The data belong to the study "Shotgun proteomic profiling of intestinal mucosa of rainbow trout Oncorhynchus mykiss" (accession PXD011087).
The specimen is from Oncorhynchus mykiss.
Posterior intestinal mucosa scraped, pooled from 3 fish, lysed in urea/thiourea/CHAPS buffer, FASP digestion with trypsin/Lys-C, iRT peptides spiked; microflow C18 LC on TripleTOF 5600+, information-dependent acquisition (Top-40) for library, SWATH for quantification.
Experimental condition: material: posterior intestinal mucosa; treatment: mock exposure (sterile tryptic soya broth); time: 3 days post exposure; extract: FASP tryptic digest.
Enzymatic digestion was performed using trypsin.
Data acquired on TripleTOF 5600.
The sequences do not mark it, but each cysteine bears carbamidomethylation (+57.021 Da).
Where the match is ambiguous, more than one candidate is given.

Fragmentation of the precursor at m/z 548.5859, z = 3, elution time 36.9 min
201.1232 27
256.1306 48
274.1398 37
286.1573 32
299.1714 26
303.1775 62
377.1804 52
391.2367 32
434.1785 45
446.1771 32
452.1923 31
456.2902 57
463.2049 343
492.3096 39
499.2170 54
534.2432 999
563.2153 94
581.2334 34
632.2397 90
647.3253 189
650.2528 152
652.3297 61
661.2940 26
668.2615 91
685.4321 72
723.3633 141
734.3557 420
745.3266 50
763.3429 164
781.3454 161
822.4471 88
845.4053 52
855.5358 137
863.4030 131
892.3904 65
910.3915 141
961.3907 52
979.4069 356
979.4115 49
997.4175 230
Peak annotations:
- 303.1775: y2 +QR
- 463.2049: y3 +C
- 534.2432: y4 +A
- 647.3253: y5 +I
- 734.3557: y6 +S
- 863.4030: y7 +E
- 452.1923: b4
- 581.2334: b5 +E
- 668.2615: b6 +S
- 781.3454: b7 +L
- 910.3915: b8 +E
- 997.4175: b9 +S
- 499.2170: b9++
- 446.1771: y3-NH3
- 845.4053: y7-H2O
- 434.1785: b4-H2O
- 563.2153: b5-H2O
- 650.2528: b6-H2O
- 763.3429: b7-H2O
- 892.3904: b8-H2O
- 979.4115: b9-H2O
- 201.1232: int(SL)
Peptide: EGQHESLESIACQR - 99%
Modifications: only the fixed ones
Elemental formula: C65H106N22O26S
Theoretical neutral mass: 1642.7369 Da
Explained intensity: 72%
Cleavages seen: 9 of 13
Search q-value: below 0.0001
Measured neutral mass: 1642.736 Da
Order taken from the database: E1-H4, Q13-R14